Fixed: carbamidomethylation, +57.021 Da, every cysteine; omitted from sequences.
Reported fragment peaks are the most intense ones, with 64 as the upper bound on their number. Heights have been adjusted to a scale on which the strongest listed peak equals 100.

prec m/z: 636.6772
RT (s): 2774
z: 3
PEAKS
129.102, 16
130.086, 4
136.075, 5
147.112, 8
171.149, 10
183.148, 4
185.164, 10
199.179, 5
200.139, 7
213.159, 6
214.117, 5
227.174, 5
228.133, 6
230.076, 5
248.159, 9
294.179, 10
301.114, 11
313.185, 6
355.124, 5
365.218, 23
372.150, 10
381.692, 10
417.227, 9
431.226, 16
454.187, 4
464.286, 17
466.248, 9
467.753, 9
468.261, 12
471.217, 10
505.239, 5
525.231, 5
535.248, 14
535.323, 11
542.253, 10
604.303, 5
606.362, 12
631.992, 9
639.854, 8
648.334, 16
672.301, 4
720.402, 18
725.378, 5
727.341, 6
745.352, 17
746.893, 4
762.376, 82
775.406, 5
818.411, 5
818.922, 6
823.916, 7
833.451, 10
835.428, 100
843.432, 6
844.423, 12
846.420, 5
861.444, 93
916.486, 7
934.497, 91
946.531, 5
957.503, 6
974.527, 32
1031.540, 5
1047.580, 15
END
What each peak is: 147.112: y1 +K | 294.179: y2 +F | 365.218: y3 +A | 464.286: y4 +V | 535.323: y5 +A | 606.362: y6 +A | 720.402: y7 +N | 835.428: y8 +N(+0.98) | 934.497: y9 +V | 467.753: y9^2+ | 1047.580: y10 +L | 535.248: b5 | 648.334: b6 +L | 762.376: b7 +N | 381.692: b7^2+ | 861.444: b8 +V | 431.226: b8^2+ | 974.527: b9 +L | 129.102: y1-H2O | 130.086: y1-NH3 | 745.352: b7-NH3 | 843.432: b8-H2O | 844.423: b8-NH3 | 957.503: b9-NH3 | 833.451: a8 | 946.531: a9 | 185.164: internal-VL-CO | 200.139: internal-LN-CO | 213.159: internal-VL | 214.117: internal-NV | 228.133: internal-LN | 230.076: internal-N(+0.98)N | 301.114: internal-N(+0.98)NA | 313.185: internal-AAVA | 372.150: internal-N(+0.98)NAA | 136.075: imm Y
What it could be:
- KEYGGLNVLVN(+0.98)NAAVAFK - 95%
Calculated mass: 1907.0153 Da; Error: -2.9 ppm; Taxon: Homo sapiens; Neutral mass: 1907.010 Da; Residues the ladder does not order: K1-G5

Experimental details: The biological material was derived from Homo sapiens. The enzyme used for digestion was trypsin. Fragmentation type: HCD.